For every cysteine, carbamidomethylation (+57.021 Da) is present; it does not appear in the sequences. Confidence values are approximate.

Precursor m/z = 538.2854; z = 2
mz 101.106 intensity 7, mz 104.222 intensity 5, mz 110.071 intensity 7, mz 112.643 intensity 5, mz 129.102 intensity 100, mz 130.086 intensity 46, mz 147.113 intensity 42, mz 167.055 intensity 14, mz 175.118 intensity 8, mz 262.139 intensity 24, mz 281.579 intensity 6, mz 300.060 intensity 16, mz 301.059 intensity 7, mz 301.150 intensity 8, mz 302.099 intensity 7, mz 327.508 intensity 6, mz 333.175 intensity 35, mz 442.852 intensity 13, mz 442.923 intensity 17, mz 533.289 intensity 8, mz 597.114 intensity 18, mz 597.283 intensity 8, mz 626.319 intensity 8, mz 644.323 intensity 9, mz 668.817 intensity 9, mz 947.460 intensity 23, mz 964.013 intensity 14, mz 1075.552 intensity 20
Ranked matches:
  KGDEITVADK, 0.99
Mods: none
Cleavages seen: 7 of 9
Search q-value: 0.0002
Protein match: MOSC domain-containing protein (HMPREF9195_02354, A0AA87NPQ8)
Residues: 135-144
Order taken from the database: G2-D3, E4-I5
Marked peaks:
mz 101.106 intensity 7 (a1+), mz 104.222 intensity 5 (unassigned), mz 110.071 intensity 7 (unassigned), mz 112.643 intensity 5 (unassigned), mz 129.102 intensity 100 (y1-H2O+), mz 130.086 intensity 46 (y1-NH3+), mz 147.113 intensity 42 (y1+), mz 167.055 intensity 14 (unassigned), mz 175.118 intensity 8 (unassigned), mz 262.139 intensity 24 (y2+), mz 281.579 intensity 6 (unassigned), mz 300.060 intensity 16 (unassigned), mz 301.059 intensity 7 (unassigned), mz 301.150 intensity 8 (b3+), mz 302.099 intensity 7 (GDE internal), mz 327.508 intensity 6 (unassigned), mz 333.175 intensity 35 (y3+), mz 442.852 intensity 13 (unassigned), mz 442.923 intensity 17 (unassigned), mz 533.289 intensity 8 (y5+), mz 597.114 intensity 18 (unassigned), mz 597.283 intensity 8 (unassigned), mz 626.319 intensity 8 (b6-H2O+), mz 644.323 intensity 9 (b6+), mz 668.817 intensity 9 (unassigned), mz 947.460 intensity 23 (y9+), mz 964.013 intensity 14 (unassigned), mz 1075.552 intensity 20 (parent+)

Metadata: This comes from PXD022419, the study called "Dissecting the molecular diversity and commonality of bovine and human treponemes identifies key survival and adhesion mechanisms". Conditions of this sample: material: cell pellet. The protease used was trypsin. The instrument in this experiment was Q Exactive.